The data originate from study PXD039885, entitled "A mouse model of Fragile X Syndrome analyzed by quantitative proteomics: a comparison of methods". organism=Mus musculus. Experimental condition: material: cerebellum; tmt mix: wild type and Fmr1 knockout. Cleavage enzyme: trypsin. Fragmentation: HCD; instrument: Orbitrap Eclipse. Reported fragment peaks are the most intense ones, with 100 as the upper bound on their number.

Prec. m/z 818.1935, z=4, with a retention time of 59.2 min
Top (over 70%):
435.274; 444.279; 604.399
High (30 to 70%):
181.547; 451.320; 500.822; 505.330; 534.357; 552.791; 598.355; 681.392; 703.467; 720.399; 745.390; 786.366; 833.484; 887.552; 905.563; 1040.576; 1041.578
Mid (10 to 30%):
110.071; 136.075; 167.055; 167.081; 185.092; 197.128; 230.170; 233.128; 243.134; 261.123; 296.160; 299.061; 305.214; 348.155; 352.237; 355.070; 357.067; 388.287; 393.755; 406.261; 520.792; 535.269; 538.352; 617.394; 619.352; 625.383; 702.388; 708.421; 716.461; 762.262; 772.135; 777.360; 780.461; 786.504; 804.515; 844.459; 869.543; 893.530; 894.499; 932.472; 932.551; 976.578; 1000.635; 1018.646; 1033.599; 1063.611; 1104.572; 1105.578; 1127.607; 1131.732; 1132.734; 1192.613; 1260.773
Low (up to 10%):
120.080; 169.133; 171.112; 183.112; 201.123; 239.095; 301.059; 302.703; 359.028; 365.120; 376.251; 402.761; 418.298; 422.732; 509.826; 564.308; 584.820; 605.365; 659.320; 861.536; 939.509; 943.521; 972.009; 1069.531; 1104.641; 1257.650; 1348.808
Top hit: (tmtpro)-AGWTIVTPPTPVIPDDHPLWM(ox)SSK(tmtpro) [0.90]
PTMs: a TMTpro tag on the N-terminus, oxidation on M21 and a TMTpro tag on K24; Chemical formula: C139[13C]14H235N31[15N]4O41S; Matched intensity: 16%; Cleavages seen: 10 of 23; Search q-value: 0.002; Organism: Mus musculus; Observed mass: 3268.745 Da; Stretches of unproven order: G2-W3, P8-H17, P18-M21
Peak annotations: 110.07 (imm H), 305.21 (intact tag), 376.25 (b1), 451.32 (y1), 538.35 (y2), 584.82 (y7++), 619.35 (b3), 625.38 (y3), 702.39 (b4-H2O), 708.42 (y4-CH4SO), 720.40 (b4), 833.48 (b5), 894.50 (y5-CH4SO), 932.55 (b6), 1033.60 (b7), 1104.64 (y7-CH4SO)
Probable second peptide in the scan: (tmtpro)-TVVVTTILESPYVM(ox)M(ox)K(tmtpro) (3+), giving 505.33 (b2), 598.36 (y2), 604.40 (b3), 703.47 (b4), 745.39 (y3), 804.52 (b5), 844.46 (y4), 905.56 (b6), 1018.65 (b7), 1104.57 (y6), 1131.73 (b8), 1260.77 (b9)